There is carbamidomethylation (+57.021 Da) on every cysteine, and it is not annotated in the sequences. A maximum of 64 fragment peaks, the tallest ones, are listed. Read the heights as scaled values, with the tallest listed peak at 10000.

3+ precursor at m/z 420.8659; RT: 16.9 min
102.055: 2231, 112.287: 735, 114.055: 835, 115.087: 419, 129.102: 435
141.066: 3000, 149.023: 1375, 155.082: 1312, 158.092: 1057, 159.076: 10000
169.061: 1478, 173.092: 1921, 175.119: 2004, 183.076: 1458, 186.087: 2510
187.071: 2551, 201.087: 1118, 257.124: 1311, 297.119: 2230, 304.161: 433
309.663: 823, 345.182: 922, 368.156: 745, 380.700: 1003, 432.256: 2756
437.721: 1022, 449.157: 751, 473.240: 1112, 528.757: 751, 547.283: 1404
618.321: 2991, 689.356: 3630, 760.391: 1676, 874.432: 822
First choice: DAEANAAADKER, 99%
Matched intensity: 80% | Bond coverage: 10 of 11
Peak labels:
102.055: 2231 E immonium, 112.287: 735 unassigned, 114.055: 835 unassigned, 115.087: 419 unassigned, 129.102: 435 unassigned
141.066: 3000 unassigned, 149.023: 1375 unassigned, 155.082: 1312 unassigned, 158.092: 1057 y1-NH3, 159.076: 10000 a2
169.061: 1478 b2-H2O, 173.092: 1921 int AE-CO, 175.119: 2004 y1, 183.076: 1458 int AE-H2O, 186.087: 2510 int AN
187.071: 2551 b2, 201.087: 1118 int AE, 257.124: 1311 int ANA, 297.119: 2230 unassigned, 304.161: 433 y2
309.663: 823 y5++, 345.182: 922 y6++, 368.156: 745 unassigned, 380.700: 1003 y7++, 432.256: 2756 y3
437.721: 1022 y8++, 449.157: 751 unassigned, 473.240: 1112 y9++, 528.757: 751 y10-H2O++, 547.283: 1404 y4
618.321: 2991 y5, 689.356: 3630 y6, 760.391: 1676 y7, 874.432: 822 y8

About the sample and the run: The sample originates from Synechococcus elongatus PCC 7942 = FACHB-805. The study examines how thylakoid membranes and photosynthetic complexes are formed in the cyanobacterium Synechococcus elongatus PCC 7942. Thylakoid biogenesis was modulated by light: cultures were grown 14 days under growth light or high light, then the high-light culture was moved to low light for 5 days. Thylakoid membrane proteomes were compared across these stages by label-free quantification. Sample conditions: strain: PCC 7942; material: isolated thylakoid membranes; genotype: wild type; medium: BG11; treatment: growth light (40 µmol photons m-2 s-1); time: 14 days. Proteins were proteolysed with trypsin. MS/MS acquired on Q Exactive.